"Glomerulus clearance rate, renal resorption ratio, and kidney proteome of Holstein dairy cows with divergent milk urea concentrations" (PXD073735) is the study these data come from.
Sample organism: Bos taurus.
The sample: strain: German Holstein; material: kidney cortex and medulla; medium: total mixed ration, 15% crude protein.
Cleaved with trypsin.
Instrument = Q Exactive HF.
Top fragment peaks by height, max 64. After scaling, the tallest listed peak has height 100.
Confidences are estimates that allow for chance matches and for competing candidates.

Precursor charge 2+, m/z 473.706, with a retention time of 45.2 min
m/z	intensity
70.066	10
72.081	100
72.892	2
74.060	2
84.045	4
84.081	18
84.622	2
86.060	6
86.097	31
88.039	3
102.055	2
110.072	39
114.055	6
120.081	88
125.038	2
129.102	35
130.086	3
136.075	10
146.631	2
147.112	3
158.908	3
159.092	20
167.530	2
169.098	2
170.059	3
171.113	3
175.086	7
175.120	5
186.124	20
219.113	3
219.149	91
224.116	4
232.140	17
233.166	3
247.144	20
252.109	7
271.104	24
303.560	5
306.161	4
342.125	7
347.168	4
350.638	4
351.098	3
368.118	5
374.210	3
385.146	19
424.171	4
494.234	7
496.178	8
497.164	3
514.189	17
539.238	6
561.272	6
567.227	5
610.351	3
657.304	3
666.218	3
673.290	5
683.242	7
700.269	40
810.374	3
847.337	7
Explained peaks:
y2 +HD	271.104
y3 +N	385.146
y4 +E	514.189
y5 +W	700.269
y5++	350.638
y6 +F	847.337
y6++	424.171
b2 +VF	247.144
y3-NH3	368.118
y4-H2O	496.178
y4-NH3	497.164
y5-NH3	683.242
y5-NH3++	342.125
a2	219.149
int(NH-CO)	224.116
int(NH)	252.109
int(WENH)	567.227
imm(V)	72.081
imm(E-H2O)	84.045
imm(D)	88.039
imm(E)	102.055
imm(H)	110.072
imm(F)	120.081
imm(W)	159.092
Suggested sequence: VFWENHD, 98%
Modifications: none | Calculated monoisotopic mass: 945.3981 Da | Intensity explained: 67% | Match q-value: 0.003 | Protein: Mitochondrial peptide methionine sulfoxide reductase (MSRA, P54149) | Location: 134-140 | Organism: Bos taurus | Precursor neutral mass: 945.397 Da | Termini: one end was not made by the enzyme | Residues the ladder does not order: H6-D7